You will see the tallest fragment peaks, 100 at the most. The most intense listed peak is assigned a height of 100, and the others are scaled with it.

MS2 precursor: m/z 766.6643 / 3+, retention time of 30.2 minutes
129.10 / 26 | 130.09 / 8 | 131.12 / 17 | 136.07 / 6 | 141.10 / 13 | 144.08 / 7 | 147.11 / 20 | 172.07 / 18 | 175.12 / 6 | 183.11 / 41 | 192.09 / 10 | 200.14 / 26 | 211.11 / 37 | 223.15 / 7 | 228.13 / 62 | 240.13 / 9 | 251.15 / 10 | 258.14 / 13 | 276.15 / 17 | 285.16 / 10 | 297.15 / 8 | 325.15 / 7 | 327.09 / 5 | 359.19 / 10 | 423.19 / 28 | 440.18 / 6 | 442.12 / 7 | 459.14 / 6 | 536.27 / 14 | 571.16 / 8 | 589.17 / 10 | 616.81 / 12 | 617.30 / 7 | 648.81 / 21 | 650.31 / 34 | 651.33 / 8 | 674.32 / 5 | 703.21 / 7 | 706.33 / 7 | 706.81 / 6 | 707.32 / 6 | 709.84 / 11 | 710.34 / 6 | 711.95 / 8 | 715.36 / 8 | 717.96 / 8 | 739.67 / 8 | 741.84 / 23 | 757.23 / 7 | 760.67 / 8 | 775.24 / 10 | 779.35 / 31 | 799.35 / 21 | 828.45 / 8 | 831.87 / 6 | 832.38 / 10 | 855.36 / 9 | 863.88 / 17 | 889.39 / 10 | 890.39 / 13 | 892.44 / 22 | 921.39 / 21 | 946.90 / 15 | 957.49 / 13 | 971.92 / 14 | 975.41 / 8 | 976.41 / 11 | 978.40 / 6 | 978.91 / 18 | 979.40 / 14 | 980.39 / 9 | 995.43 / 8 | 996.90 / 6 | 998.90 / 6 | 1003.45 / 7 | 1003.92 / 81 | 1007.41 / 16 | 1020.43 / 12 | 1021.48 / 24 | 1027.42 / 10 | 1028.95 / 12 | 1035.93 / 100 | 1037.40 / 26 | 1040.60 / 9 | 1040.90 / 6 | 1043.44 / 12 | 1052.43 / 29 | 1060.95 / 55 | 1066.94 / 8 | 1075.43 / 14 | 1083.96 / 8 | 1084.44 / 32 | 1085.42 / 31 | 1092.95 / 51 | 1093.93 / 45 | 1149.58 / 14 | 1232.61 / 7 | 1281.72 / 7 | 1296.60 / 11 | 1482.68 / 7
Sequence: INGGDDEDADM[+15.9949]KELENLM[+15.9949]EK
Match probability: 99%
Mods: oxidation on M11 and oxidation on M18
Molecular formula: C91H148N24O41S2
Calculated monoisotopic mass: 2296.9675 Da
Error: +1.5 ppm
From protein: Transcription termination factor 2 (CELE_T23H2.3, P91494)
Residues: 765-784
Protein's organism: Caenorhabditis elegans
Neutral mass: 2296.971 Da
Stretches of unproven order: none
Interpreted peaks:
- 129.10: y1-18
- 130.09: y1-17
- 144.08: internal NG-28
- 147.11: y1
- 172.07: internal NG
- 200.14: a2
- 211.11: b2-17
- 228.13: b2
- 258.14: y2-18
- 276.15: y2
- 285.16: b3
- 325.15: b4-17
- 359.19: y3-64
- 423.19: y3
- 440.18: b5-17
- 536.27: y4
- 616.81: y10-64^2
- 648.81: y10^2
- 650.31: y5
- 706.33: y11^2
- 709.84: y12-64^2
- 715.36: y6-64
- 741.84: y12^2
- 760.67: precursor-18^3
- 779.35: y6
- 799.35: y13^2
- 831.87: y14-64^2
- 832.38: y14-64^2 isotope
- 855.36: y14-17^2
- 863.88: y14^2
- 889.39: y15-64^2
- 892.44: y7
- 921.39: y15^2
- 946.90: y16-64^2
- 957.49: y8-64
- 975.41: y17-64^2
- 978.91: y16^2
- 998.90: y17-17^2
- 1003.92: y18-64^2
- 1007.41: y17^2
- 1021.48: y8
- 1027.42: y18-17^2
- 1035.93: y18^2
- 1060.95: y19-64^2
- 1083.96: y19-18^2
- 1084.44: y19-17^2
- 1092.95: y19^2
- 1149.58: y9
- 1232.61: y10-64
- 1296.60: y10
- 1482.68: y12

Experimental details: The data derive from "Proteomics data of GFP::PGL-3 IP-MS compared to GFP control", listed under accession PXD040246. The sample was obtained from Caenorhabditis elegans. The sample: material: embryos; treatment: heat stress (26 °C); extract: GFP-Trap immunoprecipitation. The proteins underwent trypsin digestion. How were the spectra acquired? On Orbitrap Exploris 480, using HCD.